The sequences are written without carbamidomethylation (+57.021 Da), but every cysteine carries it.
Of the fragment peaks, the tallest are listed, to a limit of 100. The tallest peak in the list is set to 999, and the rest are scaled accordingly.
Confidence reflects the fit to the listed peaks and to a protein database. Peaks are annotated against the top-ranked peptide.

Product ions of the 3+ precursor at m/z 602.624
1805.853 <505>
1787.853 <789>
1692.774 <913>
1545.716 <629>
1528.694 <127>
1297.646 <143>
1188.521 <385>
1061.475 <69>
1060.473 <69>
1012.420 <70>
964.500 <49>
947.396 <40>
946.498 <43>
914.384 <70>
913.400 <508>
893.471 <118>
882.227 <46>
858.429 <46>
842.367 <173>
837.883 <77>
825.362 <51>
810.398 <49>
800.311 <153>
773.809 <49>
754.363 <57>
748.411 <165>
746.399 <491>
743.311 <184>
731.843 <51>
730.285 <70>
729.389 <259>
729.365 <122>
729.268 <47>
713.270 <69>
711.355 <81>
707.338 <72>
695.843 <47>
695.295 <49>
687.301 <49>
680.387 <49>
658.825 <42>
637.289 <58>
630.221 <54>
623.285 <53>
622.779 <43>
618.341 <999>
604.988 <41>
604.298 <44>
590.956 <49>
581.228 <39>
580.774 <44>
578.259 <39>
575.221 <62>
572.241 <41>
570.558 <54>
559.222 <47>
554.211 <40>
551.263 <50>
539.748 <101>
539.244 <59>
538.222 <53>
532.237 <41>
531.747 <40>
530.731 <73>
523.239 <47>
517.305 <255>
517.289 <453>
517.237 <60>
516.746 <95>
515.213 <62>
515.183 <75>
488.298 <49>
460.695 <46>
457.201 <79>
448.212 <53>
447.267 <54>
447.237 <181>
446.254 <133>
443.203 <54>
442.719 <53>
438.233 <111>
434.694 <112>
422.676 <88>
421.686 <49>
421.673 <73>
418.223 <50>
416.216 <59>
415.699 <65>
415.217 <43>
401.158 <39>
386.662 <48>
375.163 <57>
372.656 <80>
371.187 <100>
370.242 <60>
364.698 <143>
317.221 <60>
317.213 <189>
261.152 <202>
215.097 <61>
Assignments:
317.221 y(3) +LGK
446.254 y(4) +E
517.305 y(5) +A
618.341 y(6) +T
746.399 y(7) +Q
893.471 y(8) +F
447.237 y(8) 2+
964.500 y(9) +A
1545.716 y(14)
1692.774 y(15) +F
743.311 b(6)
842.367 b(7) +V
421.686 b(7) 2+
913.400 b(8) +A
457.201 b(8) 2+
1060.473 b(9) +F
530.731 b(9) 2+
1188.521 b(10) +Q
729.389 y(7)-NH3
364.698 y(7)-H2O 2+
438.233 y(8)-H2O 2+
946.498 y(9)-H2O
1297.646 y(12)-H2O
707.338 y(13)-NH3 2+
1528.694 y(14)-NH3
837.883 y(15)-H2O 2+
1805.853 p
415.217 internal TAEL
515.183 internal FDDH
1061.475 b(9) iso1
First choice: IFDDHN(deam)VAFQTAELGK (prob. 95%)
Elemental formula: C81H120N20O27
Calculated mass: 1804.8632 Da
Matched intensity: 56%
Precursor neutral mass: 1804.850 Da

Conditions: Digest: trypsin.